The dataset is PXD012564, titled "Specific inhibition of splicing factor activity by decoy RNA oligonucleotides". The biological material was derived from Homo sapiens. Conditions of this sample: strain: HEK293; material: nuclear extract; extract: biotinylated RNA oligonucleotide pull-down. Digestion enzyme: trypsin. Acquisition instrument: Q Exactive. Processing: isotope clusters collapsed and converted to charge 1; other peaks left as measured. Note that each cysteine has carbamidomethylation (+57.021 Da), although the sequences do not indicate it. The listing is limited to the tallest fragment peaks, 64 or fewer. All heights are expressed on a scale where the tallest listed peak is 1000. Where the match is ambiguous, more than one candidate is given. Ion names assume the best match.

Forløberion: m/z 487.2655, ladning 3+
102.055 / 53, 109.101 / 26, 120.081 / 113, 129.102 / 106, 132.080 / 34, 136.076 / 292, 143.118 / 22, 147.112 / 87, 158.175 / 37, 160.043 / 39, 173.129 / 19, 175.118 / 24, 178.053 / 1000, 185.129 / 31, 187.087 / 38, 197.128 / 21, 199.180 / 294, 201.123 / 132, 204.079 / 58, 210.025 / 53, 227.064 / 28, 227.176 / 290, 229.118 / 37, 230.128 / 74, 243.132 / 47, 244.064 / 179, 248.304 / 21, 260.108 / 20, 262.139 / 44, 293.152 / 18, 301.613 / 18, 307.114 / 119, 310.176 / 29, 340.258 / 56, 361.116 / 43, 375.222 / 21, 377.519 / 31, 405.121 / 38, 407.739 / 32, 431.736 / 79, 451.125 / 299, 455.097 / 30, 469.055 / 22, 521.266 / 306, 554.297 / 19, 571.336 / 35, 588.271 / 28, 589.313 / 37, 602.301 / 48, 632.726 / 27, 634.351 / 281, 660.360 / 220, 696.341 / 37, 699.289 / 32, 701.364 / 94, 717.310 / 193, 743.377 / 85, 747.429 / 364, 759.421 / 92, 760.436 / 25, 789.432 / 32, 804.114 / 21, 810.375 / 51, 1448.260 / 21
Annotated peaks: 102.055 E immonium | 129.102 y1-H2O | 147.112 y1 | 262.139 y2 | 375.222 y3 | 589.313 y5 | 602.301 b5 | 660.360 y6 | 701.364 b6 | 759.421 y7
Proposed peptides:
1. LKCEAVVADVLDK (confidence 0.90)
Chemical formula: C63H110N16O21S
Calculated mass: 1458.7752 Da
Share of listed intensity explained: 13%
Bonds covered: 7 of 12
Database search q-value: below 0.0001
Protein's organism: Homo sapiens
Observed mass: 1458.775 Da